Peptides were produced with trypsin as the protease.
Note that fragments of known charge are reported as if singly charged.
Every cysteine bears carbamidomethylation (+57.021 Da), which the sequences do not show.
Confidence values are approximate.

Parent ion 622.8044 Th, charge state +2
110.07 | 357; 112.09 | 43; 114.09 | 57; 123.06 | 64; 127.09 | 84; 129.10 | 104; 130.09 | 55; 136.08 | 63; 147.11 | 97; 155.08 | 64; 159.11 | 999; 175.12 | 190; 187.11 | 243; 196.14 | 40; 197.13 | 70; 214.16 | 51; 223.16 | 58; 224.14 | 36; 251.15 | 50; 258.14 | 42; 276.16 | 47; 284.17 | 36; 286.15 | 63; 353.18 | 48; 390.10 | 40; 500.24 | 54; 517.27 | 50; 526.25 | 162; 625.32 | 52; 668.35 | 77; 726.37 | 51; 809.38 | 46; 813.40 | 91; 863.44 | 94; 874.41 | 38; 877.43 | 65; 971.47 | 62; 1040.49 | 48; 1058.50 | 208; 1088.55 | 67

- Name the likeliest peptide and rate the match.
  SVSGTSTVSYEK [99%]

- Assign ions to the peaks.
  147.11 -> y1, 276.16 -> y2, 526.25 -> y4, 625.32 -> y5, 726.37 -> y6, 813.40 -> y7, 971.47 -> y9, 1058.50 -> y10, 187.11 -> b2, 129.10 -> y1-18, 130.09 -> y1-17, 258.14 -> y2-18, 1040.49 -> y10-18, 159.11 -> a2, 136.08 -> Imm-Y

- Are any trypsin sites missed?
  There are none.